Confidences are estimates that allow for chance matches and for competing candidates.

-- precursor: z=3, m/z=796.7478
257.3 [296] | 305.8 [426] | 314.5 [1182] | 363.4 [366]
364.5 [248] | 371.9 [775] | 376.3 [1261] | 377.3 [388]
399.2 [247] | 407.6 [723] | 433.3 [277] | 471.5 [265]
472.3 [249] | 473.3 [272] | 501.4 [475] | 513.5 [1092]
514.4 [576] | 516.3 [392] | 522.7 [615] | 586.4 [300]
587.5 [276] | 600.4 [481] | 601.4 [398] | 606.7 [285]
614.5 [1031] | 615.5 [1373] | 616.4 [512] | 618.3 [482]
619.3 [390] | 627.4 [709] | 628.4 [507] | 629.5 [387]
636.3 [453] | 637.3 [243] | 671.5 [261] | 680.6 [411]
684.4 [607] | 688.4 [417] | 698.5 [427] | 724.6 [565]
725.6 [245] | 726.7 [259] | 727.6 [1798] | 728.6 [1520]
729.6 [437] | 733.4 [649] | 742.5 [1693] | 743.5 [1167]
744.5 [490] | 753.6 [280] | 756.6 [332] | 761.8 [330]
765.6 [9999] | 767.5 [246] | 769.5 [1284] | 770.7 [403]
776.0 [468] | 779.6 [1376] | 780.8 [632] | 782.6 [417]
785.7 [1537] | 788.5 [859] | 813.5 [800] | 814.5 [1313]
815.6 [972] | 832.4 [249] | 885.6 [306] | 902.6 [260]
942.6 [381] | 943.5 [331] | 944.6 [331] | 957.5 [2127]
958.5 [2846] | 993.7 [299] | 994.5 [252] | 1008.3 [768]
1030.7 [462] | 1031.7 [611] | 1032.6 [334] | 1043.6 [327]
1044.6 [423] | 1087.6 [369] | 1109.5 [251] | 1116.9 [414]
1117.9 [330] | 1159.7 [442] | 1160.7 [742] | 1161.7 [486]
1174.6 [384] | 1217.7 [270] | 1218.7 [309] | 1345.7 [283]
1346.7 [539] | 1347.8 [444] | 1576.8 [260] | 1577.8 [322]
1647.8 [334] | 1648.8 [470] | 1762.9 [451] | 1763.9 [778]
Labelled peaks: 376.3 -> y1 +K(+229.16); 513.5 -> y2 +H; 627.4 -> y3 +N; 314.5 -> y3++; 742.5 -> y4 +N(+0.98); 813.5 -> y5 +A; 942.6 -> y6 +E; 1043.6 -> y7 +T; 615.5 -> y9++ +GE; 944.6 -> y15++; 501.4 -> b3 +(+229.16)-GTI; 614.5 -> b4 +L; 727.6 -> b5 +I; 814.5 -> b6 +S; 1030.7 -> b8 +SE; 1159.7 -> b9 +E; 1345.7 -> b11 +GE; 473.3 -> a3; 779.6 -> b13-H2O++ or y12-NH3++; 377.3 -> y1 isotope
Putative peptide: (+229.16)-GTILISSEEGETEAN(+0.98)NHK(+229.16) (prob. 50%); or (+229.16)-GTILISSEEGETEANN(+0.98)HK(+229.16) (prob. 45%)
From protein: SUMO-activating enzyme subunit 2 (UBA2, Q9UBT2)
Location: 487-504
Species: Homo sapiens
Observed mass: 2387.222 Da

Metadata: Taxonomy: Homo sapiens. Digestion was done with trypsin. Spectra from Orbitrap Fusion Lumos, fragmentation method CID. Fragment m/z values are accurate only to about 0.5.